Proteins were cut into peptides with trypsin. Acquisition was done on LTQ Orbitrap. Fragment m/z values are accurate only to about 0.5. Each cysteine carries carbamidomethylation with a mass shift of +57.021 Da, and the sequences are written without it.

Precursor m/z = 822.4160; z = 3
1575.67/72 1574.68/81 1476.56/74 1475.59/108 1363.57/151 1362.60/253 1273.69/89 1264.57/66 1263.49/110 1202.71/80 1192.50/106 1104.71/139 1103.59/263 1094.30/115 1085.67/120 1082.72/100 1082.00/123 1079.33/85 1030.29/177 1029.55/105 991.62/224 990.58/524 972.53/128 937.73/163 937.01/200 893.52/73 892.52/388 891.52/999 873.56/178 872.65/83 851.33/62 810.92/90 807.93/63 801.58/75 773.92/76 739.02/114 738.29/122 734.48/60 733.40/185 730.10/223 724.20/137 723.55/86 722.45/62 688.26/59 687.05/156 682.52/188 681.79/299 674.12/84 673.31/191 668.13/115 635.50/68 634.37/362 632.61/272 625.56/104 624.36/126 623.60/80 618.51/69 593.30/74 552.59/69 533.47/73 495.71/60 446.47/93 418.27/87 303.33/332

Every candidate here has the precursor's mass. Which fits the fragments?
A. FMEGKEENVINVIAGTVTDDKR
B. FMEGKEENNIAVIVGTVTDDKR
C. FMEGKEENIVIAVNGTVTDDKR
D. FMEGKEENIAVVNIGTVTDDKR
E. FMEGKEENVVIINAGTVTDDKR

The answer is B. In terms of matched b and y ions, the counts are 17 for A, 31 for B, 20 for C, 19 for D and 17 for E.

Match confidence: 0.99
Matched peaks: 303.33 (y2), 418.27 (y3), 446.47 (y8^2), 552.59 (y10^2), 593.30 (b5), 632.61 (b11^2), 634.37 (y5), 635.50 (y5 iso1), 668.13 (y18^3), 681.79 (b12^2), 687.05 (y19^3), 722.45 (b6), 730.10 (y20^3 or b13-NH3^2), 733.40 (y6), 734.48 (y6 iso1), 738.29 (b13^2), 851.33 (b7), 872.65 (y16^2), 873.56 (y8-H2O), 891.52 (y8), 892.52 (y8 iso1), 937.01 (y17^2), 972.53 (y9-H2O), 990.58 (y9), 991.62 (y9 iso1), 1029.55 (y19^2), 1082.00 (b20^2), 1094.30 (y20^2), 1103.59 (y10), 1104.71 (y10 iso1), 1192.50 (b10), 1202.71 (y11), 1263.49 (b11), 1264.57 (b11 iso1), 1273.69 (y12), 1362.60 (b12), 1363.57 (b12 iso1)